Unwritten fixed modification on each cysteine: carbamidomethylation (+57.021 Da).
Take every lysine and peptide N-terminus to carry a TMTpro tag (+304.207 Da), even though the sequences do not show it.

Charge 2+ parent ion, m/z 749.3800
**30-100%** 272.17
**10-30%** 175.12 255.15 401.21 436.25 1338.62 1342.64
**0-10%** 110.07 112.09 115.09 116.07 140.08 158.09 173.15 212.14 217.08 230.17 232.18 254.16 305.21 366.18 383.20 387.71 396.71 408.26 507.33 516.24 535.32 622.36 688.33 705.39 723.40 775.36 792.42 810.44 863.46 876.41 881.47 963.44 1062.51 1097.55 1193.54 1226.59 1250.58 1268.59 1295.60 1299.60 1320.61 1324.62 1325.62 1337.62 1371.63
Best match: MVSTSATDEPR
Probability correct: 99%
Alternative assignments: n/a
PTMs: only the fixed ones
Chemical formula: C55[13C]7H105N15[15N]2O23S
Matched intensity: 77%
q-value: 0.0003
Neutral mass: 1496.745 Da
Fragment ions:
m/z 175.12: y1
m/z 272.17: y2
m/z 401.21: y3
m/z 516.24: y4
m/z 688.33: y6
m/z 775.36: y7
m/z 876.41: y8
m/z 963.44: y9
m/z 1062.51: y10
m/z 436.25: b1
m/z 535.32: b2
m/z 622.36: b3
m/z 723.40: b4
m/z 810.44: b5
m/z 881.47: b6
m/z 1097.55: b8
m/z 1226.59: b9
m/z 158.09: y1-NH3
m/z 254.16: y2-H2O
m/z 255.15: y2-NH3
m/z 383.20: y3-H2O
m/z 705.39: b4-H2O
m/z 792.42: b5-H2O
m/z 863.46: b6-H2O
m/z 408.26: a1
m/z 507.33: a2
m/z 217.08: TD internal
m/z 112.09: imm(R-NH3)
m/z 305.21: intact tag

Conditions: organism=Homo sapiens. Sample details: strain: HepaRG. The protease here was trypsin.